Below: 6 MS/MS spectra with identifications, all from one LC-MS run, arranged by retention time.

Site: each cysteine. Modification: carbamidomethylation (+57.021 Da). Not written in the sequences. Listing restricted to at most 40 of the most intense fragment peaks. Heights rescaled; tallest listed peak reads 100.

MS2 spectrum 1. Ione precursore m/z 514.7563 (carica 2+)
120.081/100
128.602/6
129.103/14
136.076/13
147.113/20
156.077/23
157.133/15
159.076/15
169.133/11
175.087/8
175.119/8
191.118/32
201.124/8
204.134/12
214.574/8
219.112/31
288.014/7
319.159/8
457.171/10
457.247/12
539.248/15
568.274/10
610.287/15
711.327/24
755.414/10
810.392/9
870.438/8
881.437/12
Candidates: {"FAVTAGYDGK": 0.99}
Bond coverage: 8 of 9
Protein's organism: Olea europaea
Peaks accounted for:
imm(F)	120.081
y1-H2O	129.103
imm(Y)	136.076
y1	147.113
a2	191.118
int VT	201.124
y2	204.134
b2	219.112
y3	319.159
y5	539.248
y6	610.287
y7	711.327
y8	810.392
y9	881.437

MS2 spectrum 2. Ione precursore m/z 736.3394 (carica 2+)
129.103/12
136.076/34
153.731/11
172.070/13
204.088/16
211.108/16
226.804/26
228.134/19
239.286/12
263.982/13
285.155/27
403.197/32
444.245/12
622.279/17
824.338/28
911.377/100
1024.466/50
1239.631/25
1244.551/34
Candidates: {"LNGYISSDCDSLK": 0.99}
Bond coverage: 6 of 12
Peaks accounted for:
y1-H2O	129.103
imm(Y)	136.076
int NG	172.070
b2-NH3	211.108
b2	228.134
b3	285.155
y4-H2O	444.245
y5	622.279
y7	824.338
y8	911.377
y9	1024.466
y11	1244.551

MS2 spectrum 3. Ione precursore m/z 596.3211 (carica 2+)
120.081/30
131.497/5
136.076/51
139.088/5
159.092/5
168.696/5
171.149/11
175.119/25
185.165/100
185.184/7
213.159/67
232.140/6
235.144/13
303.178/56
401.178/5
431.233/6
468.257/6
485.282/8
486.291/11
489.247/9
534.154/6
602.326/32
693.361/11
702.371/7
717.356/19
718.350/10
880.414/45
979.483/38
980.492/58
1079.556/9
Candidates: {"IVVYDLADQR": 0.99}
Bond coverage: 6 of 9
Protein's organism: Olea europaea
Peaks accounted for:
imm(Y)	136.076
y1	175.119
a2	185.165
b2	213.159
y2	303.178
y3-NH3	401.178
y5	602.326
y6	717.356
y7	880.414
y8	979.483

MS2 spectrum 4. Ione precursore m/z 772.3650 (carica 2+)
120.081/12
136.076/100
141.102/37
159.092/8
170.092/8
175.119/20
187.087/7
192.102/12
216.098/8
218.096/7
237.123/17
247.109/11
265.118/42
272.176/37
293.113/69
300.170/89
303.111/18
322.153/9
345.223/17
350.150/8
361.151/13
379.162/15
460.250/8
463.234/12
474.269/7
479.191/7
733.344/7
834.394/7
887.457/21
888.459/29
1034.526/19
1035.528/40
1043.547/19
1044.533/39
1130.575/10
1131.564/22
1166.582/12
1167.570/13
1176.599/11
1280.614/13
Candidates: {"YTNMFDAQLDAVR": 0.99}
Bond coverage: 7 of 12
Protein's organism: Olea europaea
Peaks accounted for:
imm(F)	120.081
imm(Y)	136.076
y1	175.119
a2	237.123
b2-H2O	247.109
b2	265.118
y3	345.223
b3-H2O	361.151
b3	379.162
y4	460.250
y8	887.457
y9	1034.526

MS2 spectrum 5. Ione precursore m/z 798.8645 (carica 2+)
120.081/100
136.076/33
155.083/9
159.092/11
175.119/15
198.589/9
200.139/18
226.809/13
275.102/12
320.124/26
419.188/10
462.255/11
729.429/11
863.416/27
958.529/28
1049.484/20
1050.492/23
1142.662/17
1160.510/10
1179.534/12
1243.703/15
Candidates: {"DGFVEWGQTDDSIK": 0.90}
Bond coverage: 5 of 13
Peaks accounted for:
imm(F)	120.081
imm(W)	159.092
b3	320.124
b4	419.188
y4	462.255
y8	863.416
y9	1049.484
y9 M+1	1050.492
y10-H2O	1160.510

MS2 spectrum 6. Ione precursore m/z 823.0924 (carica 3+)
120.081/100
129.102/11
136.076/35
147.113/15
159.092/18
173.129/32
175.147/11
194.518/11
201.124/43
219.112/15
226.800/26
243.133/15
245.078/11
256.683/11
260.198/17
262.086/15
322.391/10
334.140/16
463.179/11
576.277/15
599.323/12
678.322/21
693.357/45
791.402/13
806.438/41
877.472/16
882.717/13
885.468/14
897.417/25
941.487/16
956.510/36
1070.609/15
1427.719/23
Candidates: {"SLLEAQIDAVFAAM(ox)NALGFNDLK": 0.90}
Bond coverage: 8 of 22
Protein's organism: Olea europaea
Peaks accounted for:
imm(F)	120.081
y1-H2O	129.102
y1	147.113
a2	173.129
b2	201.124
int FA	219.112
int LE	243.133
y2	260.198
int M(ox)N	262.086
y6	693.357
y7	806.438
y8	877.472
b9	941.487
y13	1427.719

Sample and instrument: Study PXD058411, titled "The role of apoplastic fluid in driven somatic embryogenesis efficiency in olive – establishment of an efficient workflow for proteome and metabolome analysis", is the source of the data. Organism: Olea europaea subsp. europaea. The study develops a workflow to analyse proteins and metabolites secreted by olive embryogenic cultures into their liquid conditioned medium, to explore factors affecting somatic embryogenesis competence. Secreted proteins were concentrated by lyophilization, precipitated, and identified by LC-MS/MS, while metabolites were profiled by NMR against fresh control medium. The sample: strain: cultivar Galega vulgar, embryogenic line; material: conditioned culture medium (secretome). Enzyme used for proteolysis: trypsin. Instrument = Orbitrap Exploris 240.